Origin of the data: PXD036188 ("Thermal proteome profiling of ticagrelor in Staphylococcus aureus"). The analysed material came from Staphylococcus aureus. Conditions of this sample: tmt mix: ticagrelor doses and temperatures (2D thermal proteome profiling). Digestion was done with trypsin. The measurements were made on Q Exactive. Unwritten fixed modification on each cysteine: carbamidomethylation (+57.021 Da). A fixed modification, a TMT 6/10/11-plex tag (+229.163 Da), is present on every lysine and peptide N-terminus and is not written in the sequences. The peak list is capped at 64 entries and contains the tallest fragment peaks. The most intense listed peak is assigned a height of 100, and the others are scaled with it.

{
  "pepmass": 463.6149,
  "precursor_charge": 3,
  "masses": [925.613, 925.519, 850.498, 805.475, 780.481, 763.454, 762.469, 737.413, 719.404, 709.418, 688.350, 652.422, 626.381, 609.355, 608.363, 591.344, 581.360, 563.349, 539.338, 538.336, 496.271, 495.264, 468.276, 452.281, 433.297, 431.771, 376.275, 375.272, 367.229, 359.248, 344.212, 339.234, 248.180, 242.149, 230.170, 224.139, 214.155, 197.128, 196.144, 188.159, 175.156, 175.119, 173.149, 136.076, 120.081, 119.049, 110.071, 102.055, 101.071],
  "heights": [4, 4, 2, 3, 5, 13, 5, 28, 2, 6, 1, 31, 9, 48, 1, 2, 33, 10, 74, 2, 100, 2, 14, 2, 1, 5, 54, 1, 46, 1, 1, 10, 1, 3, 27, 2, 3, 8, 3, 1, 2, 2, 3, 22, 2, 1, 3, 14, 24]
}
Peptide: HEIQLYK
Certainty: 0.99
PTMs: only the fixed ones
Calculated mass: 1387.8229 Da
Error: -0.0 ppm
Matched intensity: 89%
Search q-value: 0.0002
Observed mass: 1387.823 Da
Identified fragments: 496.271 b2; 539.338 y2; 376.275 y1; 609.355 b3; 367.229 b1; 581.360 a3; 652.422 y3; 737.413 b4; 230.170 cleaved tag; 101.071 immonium Q; 136.076 immonium Y; 468.276 a2; 102.055 immonium E; 763.454 y4-NH3; 339.234 a1; 709.418 a4; 762.469 y4-H2O; 780.481 y4; 110.071 immonium H; 214.155 internal IQ-CO; 242.149 internal IQ; 719.404 b4-H2O; 591.344 b3-H2O; 850.498 b5; 359.248 y1-NH3